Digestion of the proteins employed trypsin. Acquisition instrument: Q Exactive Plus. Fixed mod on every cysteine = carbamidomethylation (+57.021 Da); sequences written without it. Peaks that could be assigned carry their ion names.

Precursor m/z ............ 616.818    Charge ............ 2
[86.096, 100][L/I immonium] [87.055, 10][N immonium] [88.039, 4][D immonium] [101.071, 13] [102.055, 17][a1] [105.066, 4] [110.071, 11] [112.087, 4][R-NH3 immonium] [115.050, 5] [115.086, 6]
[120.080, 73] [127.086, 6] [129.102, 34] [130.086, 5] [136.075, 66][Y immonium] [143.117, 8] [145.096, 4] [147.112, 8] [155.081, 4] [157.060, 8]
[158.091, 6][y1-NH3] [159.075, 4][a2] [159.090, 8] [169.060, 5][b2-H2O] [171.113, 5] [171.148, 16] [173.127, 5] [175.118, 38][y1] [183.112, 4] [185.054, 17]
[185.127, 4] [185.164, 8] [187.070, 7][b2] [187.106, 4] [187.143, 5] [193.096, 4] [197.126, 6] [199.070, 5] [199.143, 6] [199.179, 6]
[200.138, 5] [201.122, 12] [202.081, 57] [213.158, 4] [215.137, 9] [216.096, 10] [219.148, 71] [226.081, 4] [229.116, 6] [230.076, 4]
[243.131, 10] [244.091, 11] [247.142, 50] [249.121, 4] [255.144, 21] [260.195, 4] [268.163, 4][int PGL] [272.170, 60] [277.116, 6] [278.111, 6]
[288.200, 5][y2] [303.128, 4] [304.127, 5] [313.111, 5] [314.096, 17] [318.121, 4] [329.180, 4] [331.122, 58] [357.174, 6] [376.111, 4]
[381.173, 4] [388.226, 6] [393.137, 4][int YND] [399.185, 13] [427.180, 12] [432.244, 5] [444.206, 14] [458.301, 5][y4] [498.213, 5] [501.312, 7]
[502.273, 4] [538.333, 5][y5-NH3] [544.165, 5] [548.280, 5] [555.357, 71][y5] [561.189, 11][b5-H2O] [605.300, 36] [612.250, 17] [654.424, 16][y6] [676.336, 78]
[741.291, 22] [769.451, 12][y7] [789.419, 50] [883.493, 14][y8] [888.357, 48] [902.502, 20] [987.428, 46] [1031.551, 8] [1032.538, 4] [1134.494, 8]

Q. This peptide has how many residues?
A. It contains 11 residues.

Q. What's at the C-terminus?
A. R, that is, arginine.

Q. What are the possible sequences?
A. EGYNDVPGLLR, probability 99%
Probable co-eluting peptide: VFVFENYCR, charge 2, m/z 617.29; its peaks: 247.142 b2, 498.213 y3, 612.250 y4, 741.291 y5, 888.357 y6, 987.428 y7, 1134.494 y8